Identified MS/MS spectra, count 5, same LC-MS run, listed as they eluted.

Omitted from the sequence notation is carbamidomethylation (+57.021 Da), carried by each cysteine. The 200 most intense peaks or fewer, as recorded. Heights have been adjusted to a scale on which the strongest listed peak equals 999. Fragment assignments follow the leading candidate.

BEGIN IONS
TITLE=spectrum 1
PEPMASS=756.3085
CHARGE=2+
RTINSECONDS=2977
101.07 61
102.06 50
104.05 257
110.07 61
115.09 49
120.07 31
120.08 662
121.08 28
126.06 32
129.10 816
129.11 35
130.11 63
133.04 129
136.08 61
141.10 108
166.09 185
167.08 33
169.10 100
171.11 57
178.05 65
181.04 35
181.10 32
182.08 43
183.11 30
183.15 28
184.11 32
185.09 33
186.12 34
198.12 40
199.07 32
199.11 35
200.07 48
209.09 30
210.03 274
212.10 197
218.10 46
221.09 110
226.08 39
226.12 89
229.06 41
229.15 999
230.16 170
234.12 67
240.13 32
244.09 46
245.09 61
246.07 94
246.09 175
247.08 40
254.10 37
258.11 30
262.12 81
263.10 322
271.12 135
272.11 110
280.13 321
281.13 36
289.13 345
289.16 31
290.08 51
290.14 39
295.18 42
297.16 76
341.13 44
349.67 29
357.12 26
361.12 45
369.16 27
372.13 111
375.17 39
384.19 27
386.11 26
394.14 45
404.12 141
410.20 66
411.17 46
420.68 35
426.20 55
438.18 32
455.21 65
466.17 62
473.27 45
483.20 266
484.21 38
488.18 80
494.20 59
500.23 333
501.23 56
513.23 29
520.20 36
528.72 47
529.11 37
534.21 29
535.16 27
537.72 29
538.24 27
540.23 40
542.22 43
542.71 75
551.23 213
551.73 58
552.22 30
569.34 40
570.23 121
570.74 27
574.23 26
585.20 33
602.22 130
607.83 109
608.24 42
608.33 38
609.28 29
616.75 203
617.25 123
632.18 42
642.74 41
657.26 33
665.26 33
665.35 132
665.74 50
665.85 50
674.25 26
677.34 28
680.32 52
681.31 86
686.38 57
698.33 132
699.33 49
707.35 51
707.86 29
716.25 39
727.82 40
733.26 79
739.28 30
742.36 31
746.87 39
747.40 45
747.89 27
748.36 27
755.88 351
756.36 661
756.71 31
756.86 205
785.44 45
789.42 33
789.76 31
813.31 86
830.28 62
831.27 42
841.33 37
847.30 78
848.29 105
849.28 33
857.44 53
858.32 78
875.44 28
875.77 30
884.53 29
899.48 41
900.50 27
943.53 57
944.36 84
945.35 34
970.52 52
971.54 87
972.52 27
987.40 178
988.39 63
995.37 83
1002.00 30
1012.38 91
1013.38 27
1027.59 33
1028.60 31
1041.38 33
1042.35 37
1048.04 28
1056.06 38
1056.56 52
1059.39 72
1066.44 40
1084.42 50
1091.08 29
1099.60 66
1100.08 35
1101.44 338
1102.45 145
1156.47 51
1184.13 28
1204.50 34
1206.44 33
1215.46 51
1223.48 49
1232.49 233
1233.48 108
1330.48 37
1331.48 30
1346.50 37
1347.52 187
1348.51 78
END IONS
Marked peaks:
- y1, 166.09
- y2, 280.13
- y3, 411.17
- y8, 1012.38
- y10, 1223.48
- b2, 289.13
- b4, 500.23
- b6, 698.33
- b6(2+), 349.67
- b8, 987.40
- b8(2+), 494.20
- b9, 1101.44
- b9(2+), 551.23
- b10, 1232.49
- b10(2+), 616.75
- y2-H2O, 262.12
- y2-NH3, 263.10
- y3-NH3, 394.14
- b2-H2O, 271.12
- b2-NH3, 272.11
- b3-NH3, 369.16
- b4-NH3, 483.20
- b6-H2O, 680.32
- b7-NH3, 841.33
- b7-H2O(2+), 420.68
- b9-NH3, 1084.42
- b9-H2O(2+), 542.22
- b9-NH3(2+), 542.71
- b10-NH3, 1215.46
- b10-NH3(2+), 608.24
- b11-NH3(2+), 665.26
- a10, 1204.50
- int. PT-CO, 171.11
- int. PT-H2O, 181.10
- int. PN-CO, 184.11
- int. PT, 199.11
- int. PN, 212.10
- int. NM-CO, 218.10
- int. EN-H2O, 226.08
- int. EN, 244.09
- int. NM, 246.09
- int. CE, 290.08
- int. CPN, 372.13
- int. CEN-H2O, 386.11
- int. CEN, 404.12
- int. PNPT, 410.20
- int. PTCE, 488.18
- int. CENM, 535.16
- int. PNPTC, 570.23
- int. PTCEN, 602.22
- int. PTCENM, 733.26
- immonium E, 102.06
- immonium M, 104.05
- immonium F, 120.08
- immonium C(cam), 133.04
- immonium F+i, 121.08
- y2+i, 281.13
- b2+i, 290.14
- b4-NH3+i, 484.21
- b4+i, 501.23
- b9(2+)+i, 551.73
- b9(2+)+2i, 552.22
- b10(2+)+i, 617.25
- b6+i, 699.33
- b8+i, 988.39
- y8+i, 1013.38
- b9+i, 1102.45
- b10+i, 1233.48
Proposed sequence: KCPNPTCENMNF
ID confidence: confident, 99%
Chemical formula: C61H94N18O21S3 | Theoretical neutral mass: 1510.6003 Da | Error: +1.4 ppm | Bonds covered: 7 of 11 | Order not shown by the fragments: K1-C2, P3-N4, P5-T6, C7-E8

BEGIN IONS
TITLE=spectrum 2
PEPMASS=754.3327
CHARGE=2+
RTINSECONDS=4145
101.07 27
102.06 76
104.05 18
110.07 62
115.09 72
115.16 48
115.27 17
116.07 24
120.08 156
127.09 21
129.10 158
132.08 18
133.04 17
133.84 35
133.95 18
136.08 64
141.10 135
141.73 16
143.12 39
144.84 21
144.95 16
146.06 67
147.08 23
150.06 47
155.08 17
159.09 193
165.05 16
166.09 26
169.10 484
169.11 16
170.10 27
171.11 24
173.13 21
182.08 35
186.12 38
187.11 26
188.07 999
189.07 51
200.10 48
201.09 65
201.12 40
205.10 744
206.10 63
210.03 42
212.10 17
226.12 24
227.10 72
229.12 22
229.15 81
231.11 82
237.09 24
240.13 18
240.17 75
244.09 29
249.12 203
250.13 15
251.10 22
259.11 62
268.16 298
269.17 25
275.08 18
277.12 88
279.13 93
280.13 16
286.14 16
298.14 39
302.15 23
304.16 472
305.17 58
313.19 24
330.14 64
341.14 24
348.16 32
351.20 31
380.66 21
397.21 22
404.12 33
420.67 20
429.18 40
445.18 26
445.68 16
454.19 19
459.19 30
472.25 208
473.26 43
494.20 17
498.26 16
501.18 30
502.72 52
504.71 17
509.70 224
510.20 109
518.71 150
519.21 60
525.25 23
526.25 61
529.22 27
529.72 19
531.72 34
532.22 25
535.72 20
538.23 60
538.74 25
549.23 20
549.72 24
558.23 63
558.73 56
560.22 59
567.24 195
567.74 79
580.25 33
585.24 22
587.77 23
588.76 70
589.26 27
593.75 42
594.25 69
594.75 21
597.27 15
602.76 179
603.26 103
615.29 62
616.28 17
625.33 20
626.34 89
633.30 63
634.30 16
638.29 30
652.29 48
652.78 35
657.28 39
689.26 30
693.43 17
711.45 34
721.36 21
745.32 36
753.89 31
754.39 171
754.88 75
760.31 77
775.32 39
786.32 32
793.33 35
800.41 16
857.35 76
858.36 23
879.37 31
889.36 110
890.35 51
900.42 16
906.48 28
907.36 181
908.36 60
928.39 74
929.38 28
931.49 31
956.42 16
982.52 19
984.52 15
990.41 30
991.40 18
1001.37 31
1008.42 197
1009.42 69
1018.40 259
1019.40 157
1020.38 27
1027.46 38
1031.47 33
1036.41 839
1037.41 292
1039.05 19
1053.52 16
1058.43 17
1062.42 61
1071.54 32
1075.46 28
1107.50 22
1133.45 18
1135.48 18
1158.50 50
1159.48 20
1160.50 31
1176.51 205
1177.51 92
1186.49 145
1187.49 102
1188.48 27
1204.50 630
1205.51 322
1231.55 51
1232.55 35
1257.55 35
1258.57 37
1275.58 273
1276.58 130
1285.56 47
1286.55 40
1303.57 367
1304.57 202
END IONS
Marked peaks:
- y1, 205.10
- y2, 304.16
- y4, 472.25
- y8, 1031.47
- y10, 1231.55
- y10(2+), 616.28
- b2, 277.12
- b3, 348.16
- b5, 633.30
- b6, 793.33
- b7, 907.36
- b7(2+), 454.19
- b8, 1036.41
- b8(2+), 518.71
- b9(2+), 567.24
- b10, 1204.50
- b10(2+), 602.76
- b11, 1303.57
- b11(2+), 652.29
- y7-H2O, 857.35
- b2-H2O, 259.11
- b3-H2O, 330.14
- b4-H2O, 459.19
- b5-H2O, 615.29
- b6-H2O, 775.32
- b7-H2O, 889.36
- b7-NH3, 890.35
- b7-H2O(2+), 445.18
- b7-NH3(2+), 445.68
- b8-H2O, 1018.40
- b8-H2O(2+), 509.70
- b9-H2O(2+), 558.23
- b10-H2O, 1186.49
- b10-H2O(2+), 593.75
- b10-NH3(2+), 594.25
- b11-H2O, 1285.56
- b11-NH3, 1286.55
- a1, 102.06
- a2, 249.12
- a8, 1008.42
- a10, 1176.51
- a11, 1275.58
- p-H2O(2+), 745.32
- int. PA-CO, 141.10
- int. AV-CO, 143.12
- int. PA, 169.10
- int. AV, 171.11
- int. AE, 201.09
- int. EP, 227.10
- int. NE, 244.09
- int. PAV, 268.16
- int. CN, 275.08
- int. EPA, 298.14
- int. NEP, 341.14
- int. EPAV, 397.21
- int. CNE, 404.12
- int. ERCN, 560.22
- immonium F, 120.08
- immonium C(cam), 133.04
- immonium W, 159.09
- int. PA+i, 170.10
- y1+i, 206.10
- a2+i, 250.13
- int. PAV+i, 269.17
- y2+i, 305.17
- y4+i, 473.26
- b8-H2O(2+)+i, 510.20
- b8(2+)+i, 519.21
- b9-H2O(2+)+i, 558.73
- b9(2+)+i, 567.74
- b10-NH3(2+)+i, 594.75
- b10(2+)+i, 603.26
- b5+i, 634.30
- b11(2+)+i, 652.78
- y7-H2O+i, 858.36
- a8+i, 1009.42
- b8+i, 1037.41
- a10+i, 1177.51
- b10-H2O+i, 1187.49
- b10+i, 1205.51
- y10+i, 1232.55
- a11+i, 1276.58
- b11+i, 1304.57
Proposed sequence: EFAERCNEPAVW
ID confidence: confident, 99%
Chemical formula: C66H94N18O21S | Theoretical neutral mass: 1506.6562 Da | Error: -3.5 ppm | Bonds covered: 10 of 11 | Order not shown by the fragments: E1-F2

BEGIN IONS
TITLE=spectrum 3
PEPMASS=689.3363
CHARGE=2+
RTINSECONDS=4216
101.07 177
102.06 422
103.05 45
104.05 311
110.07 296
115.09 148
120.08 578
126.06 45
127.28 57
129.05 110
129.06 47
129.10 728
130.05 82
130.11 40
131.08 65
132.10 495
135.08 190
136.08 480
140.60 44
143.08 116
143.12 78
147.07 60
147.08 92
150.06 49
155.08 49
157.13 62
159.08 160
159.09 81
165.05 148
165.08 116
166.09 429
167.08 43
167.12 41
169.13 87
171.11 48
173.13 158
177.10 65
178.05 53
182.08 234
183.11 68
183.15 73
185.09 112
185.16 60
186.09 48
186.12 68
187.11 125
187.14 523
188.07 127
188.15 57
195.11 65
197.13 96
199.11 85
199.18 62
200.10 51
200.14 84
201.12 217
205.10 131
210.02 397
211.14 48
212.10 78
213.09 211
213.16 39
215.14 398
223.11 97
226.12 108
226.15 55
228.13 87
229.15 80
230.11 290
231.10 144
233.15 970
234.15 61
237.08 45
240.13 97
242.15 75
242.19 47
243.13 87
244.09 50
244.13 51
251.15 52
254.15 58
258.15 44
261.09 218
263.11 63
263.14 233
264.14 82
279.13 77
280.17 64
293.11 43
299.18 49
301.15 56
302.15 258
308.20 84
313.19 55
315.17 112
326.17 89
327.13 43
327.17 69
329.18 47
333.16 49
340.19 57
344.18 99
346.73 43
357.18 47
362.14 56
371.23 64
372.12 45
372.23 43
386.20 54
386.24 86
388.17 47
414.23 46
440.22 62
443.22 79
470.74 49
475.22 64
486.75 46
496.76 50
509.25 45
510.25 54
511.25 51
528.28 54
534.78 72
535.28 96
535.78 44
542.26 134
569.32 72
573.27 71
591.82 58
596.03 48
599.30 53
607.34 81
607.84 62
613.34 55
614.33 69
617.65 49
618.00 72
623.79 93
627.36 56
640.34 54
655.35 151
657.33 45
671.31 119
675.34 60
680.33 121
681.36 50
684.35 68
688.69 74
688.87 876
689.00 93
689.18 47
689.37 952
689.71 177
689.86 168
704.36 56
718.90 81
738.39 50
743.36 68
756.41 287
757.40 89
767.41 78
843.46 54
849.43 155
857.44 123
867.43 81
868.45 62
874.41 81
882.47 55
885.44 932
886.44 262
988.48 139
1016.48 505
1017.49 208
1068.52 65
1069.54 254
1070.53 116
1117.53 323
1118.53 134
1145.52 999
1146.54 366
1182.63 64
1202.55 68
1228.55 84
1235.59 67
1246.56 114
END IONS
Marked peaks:
- y1, 132.10
- y2, 233.15
- y8(2+), 496.76
- y10, 1235.59
- b2, 143.08
- b5, 542.26
- b6, 655.35
- b7, 756.41
- b8, 885.44
- b8(2+), 443.22
- b9, 1016.48
- b10, 1145.52
- b10(2+), 573.27
- b11, 1246.56
- b11(2+), 623.79
- y2-H2O, 215.14
- y3-H2O, 344.18
- y4-H2O, 475.22
- b7-H2O, 738.39
- b8-H2O, 867.43
- b11-H2O, 1228.55
- a2, 115.09
- a3, 244.13
- a6, 627.36
- a8, 857.44
- a9, 988.48
- a10, 1117.53
- p-H2O(2+), 680.33
- int. TEM, 362.14
- immonium E, 102.06
- immonium M, 104.05
- y2+i, 234.15
- b7+i, 757.40
- b8+i, 886.44
- b9+i, 1017.49
- a10+i, 1118.53
- b10+i, 1146.54
Proposed sequence: AAENRLTEMETL
ID confidence: confident, 99%
Chemical formula: C56H96N16O22S | Theoretical neutral mass: 1376.6606 Da | Error: -1.8 ppm | Bonds covered: 9 of 11 | Order not shown by the fragments: E3-N4

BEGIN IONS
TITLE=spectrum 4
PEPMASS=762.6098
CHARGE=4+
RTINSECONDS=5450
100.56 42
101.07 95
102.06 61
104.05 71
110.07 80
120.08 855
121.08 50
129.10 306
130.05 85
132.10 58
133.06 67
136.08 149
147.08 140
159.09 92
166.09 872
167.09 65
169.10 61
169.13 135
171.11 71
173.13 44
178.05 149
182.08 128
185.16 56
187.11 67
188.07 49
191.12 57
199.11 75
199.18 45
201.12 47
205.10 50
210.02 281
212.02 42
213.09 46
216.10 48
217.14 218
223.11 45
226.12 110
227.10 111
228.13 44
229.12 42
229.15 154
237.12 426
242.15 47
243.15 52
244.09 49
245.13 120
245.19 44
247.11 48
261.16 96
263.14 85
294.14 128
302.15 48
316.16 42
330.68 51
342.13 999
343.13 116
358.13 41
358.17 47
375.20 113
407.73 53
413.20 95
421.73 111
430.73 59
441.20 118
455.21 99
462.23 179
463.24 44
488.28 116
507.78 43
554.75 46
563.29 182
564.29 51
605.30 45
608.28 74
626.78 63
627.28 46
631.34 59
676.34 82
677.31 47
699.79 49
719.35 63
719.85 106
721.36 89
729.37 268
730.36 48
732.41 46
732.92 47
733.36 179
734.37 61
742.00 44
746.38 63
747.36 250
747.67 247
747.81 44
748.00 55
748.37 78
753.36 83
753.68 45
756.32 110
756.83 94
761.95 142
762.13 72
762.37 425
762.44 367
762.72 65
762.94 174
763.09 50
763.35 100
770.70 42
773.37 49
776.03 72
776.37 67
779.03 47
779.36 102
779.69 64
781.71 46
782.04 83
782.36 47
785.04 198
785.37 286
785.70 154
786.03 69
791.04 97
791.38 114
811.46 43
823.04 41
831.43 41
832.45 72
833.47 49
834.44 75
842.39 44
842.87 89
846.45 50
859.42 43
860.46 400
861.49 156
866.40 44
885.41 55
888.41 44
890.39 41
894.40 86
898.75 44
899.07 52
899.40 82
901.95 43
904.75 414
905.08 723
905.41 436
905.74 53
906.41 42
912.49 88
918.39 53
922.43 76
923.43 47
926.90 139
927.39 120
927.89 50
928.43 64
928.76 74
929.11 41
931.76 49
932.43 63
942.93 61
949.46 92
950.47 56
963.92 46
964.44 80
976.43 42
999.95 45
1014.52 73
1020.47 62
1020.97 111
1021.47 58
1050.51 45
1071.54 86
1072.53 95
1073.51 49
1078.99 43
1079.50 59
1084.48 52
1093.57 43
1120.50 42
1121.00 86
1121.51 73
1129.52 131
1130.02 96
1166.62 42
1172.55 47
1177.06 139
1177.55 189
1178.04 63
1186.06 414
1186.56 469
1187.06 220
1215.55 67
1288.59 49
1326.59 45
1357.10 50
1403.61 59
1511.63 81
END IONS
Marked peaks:
- y1, 166.09
- y2, 237.12
- y6, 677.31
- b5, 563.29
- b6(2+), 330.68
- b8, 860.46
- b8(2+), 430.73
- b10, 1072.53
- b17(2+), 942.93
- b18(2+), 999.95
- b20(2+), 1078.99
- b21(2+), 1129.52
- b21(3+), 753.36
- b22(2+), 1186.06
- b22(3+), 791.04
- b24(3+), 866.40
- b25(3+), 904.75
- b7-H2O, 729.37
- b8-H2O(2+), 421.73
- b21-H2O(2+), 1120.50
- b21-NH3(2+), 1121.00
- b22-H2O(2+), 1177.06
- int. AFP, 316.16
- int. PED, 342.13
- int. SLPD, 413.20
- int. PEDV, 441.20
- int. LPED, 455.21
- immonium E, 102.06
- immonium H, 110.07
- immonium F, 120.08
- immonium F+i, 121.08
- y1+i, 167.09
- int. PED+i, 343.13
- b5+i, 564.29
- b22(3+)+i, 791.38
- b25(3+)+i, 905.08
- b25(3+)+2i, 905.41
- b20(2+)+i, 1079.50
- b21(2+)+i, 1130.02
- b22-H2O(2+)+i, 1177.55
- b22(2+)+i, 1186.56
- b22(2+)+2i, 1187.06
Proposed sequence: SRTAFPSLPDTDDHKTDNTGTLPEDVAF
ID confidence: probable, 90%
Chemical formula: C131H199N35O49 | Theoretical neutral mass: 3046.4156 Da | Error: -1.8 ppm | Bonds covered: 13 of 27 | Order not shown by the fragments: S1-F5, S7-L8, P9-D10, T11-D17, T19-G20, P23-E24

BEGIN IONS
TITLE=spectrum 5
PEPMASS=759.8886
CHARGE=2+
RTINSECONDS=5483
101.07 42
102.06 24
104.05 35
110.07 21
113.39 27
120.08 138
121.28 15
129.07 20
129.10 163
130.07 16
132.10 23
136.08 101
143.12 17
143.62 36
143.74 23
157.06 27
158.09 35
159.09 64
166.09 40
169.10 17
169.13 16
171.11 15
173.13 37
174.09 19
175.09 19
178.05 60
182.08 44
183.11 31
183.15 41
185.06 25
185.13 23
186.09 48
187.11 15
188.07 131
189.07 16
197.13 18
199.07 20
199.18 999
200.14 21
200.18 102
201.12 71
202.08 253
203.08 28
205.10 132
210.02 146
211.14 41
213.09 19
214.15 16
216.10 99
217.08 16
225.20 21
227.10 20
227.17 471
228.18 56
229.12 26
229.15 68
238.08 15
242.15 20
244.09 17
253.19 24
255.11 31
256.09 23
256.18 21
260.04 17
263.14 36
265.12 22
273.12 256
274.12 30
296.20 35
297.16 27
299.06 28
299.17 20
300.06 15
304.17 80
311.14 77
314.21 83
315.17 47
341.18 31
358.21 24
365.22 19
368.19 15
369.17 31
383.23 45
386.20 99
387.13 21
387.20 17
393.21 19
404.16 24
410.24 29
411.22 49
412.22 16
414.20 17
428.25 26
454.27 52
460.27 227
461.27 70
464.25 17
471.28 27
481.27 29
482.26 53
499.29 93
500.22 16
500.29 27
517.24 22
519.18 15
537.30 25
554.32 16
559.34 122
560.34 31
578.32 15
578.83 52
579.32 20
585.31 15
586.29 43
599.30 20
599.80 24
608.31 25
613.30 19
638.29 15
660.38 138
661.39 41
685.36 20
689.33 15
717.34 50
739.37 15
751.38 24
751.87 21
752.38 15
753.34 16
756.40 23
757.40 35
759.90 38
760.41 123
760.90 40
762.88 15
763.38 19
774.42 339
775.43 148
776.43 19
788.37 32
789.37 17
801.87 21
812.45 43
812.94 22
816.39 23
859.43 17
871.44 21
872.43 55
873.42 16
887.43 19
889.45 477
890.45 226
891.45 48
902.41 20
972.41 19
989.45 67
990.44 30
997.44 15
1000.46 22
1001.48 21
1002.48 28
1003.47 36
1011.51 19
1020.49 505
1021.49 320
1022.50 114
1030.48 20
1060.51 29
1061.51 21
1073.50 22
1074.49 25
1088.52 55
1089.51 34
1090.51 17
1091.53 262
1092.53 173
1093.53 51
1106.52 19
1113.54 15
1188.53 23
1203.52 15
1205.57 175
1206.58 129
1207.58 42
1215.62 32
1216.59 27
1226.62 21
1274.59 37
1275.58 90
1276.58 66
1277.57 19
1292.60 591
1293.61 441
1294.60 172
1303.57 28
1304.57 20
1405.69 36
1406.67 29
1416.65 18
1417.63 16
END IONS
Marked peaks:
- y1, 205.10
- y2, 304.17
- y3, 460.27
- y4, 559.34
- y5, 660.38
- y6, 774.42
- y7, 889.45
- y8, 1020.49
- y9, 1091.53
- y10, 1205.57
- y11, 1292.60
- y12, 1405.69
- b2, 227.17
- b3, 314.21
- b4, 428.25
- b5, 499.29
- b11, 1215.62
- b11(2+), 608.31
- y6-NH3, 757.40
- y7-H2O, 871.44
- y7-NH3, 872.43
- y8-H2O, 1002.48
- y8-NH3, 1003.47
- y10-NH3, 1188.53
- y11-H2O, 1274.59
- y11-NH3, 1275.58
- y11-NH3(2+), 638.29
- b3-H2O, 296.20
- b4-H2O, 410.24
- b4-NH3, 411.22
- b5-H2O, 481.27
- b5-NH3, 482.26
- b6-NH3, 613.30
- b11-NH3(2+), 599.80
- a2, 199.18
- p-NH3(2+), 751.38
- int. NA-CO, 158.09
- int. LS-CO, 173.13
- int. SN-CO, 174.09
- int. AM-CO, 175.09
- int. LS-H2O, 183.11
- int. NA, 186.09
- int. LS, 201.12
- int. SN, 202.08
- int. AM, 203.08
- int. NT, 216.10
- int. SNA-H2O, 255.11
- int. VR, 256.18
- int. SNA, 273.12
- int. LSN-H2O, 297.16
- int. LSN, 315.17
- int. LSNA, 386.20
- int. SNAM, 404.16
- immonium M, 104.05
- immonium W, 159.09
- a2+i, 200.18
- b2+i, 228.18
- int. SNA+i, 274.12
- int. LSNA+i, 387.20
- b4-NH3+i, 412.22
- y3+i, 461.27
- b5+i, 500.29
- y4+i, 560.34
- y5+i, 661.39
- y6+i, 775.43
- y6+2i, 776.43
- y7+i, 890.45
- y7+2i, 891.45
- y8+i, 1021.49
- y8+2i, 1022.50
- y9+i, 1092.53
- y9+2i, 1093.53
- y10+i, 1206.58
- y10+2i, 1207.58
- y11-NH3+i, 1276.58
- y11+i, 1293.61
- y11+2i, 1294.60
Proposed sequence: LLSNAMDNTVRVW
ID confidence: confident, 99%
Chemical formula: C66H107N19O20S | Theoretical neutral mass: 1517.7660 Da | Error: -2.2 ppm | Bonds covered: 12 of 12 | Order not shown by the fragments: none

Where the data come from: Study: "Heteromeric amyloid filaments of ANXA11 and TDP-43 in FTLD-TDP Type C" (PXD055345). This sample is of Homo sapiens origin. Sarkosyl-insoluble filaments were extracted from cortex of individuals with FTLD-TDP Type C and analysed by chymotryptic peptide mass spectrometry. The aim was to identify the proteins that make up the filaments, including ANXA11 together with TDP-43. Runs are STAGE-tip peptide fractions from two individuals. Sample details: material: prefrontal cortex, sarkosyl-insoluble filament extract; clinical group: FTLD-TDP type C; extract: sarkosyl-insoluble, chymotrypsin digest; fraction: 2. For digestion, chymotrypsin was used. The instrument in this experiment was Q Exactive Plus; ions were fragmented by HCD.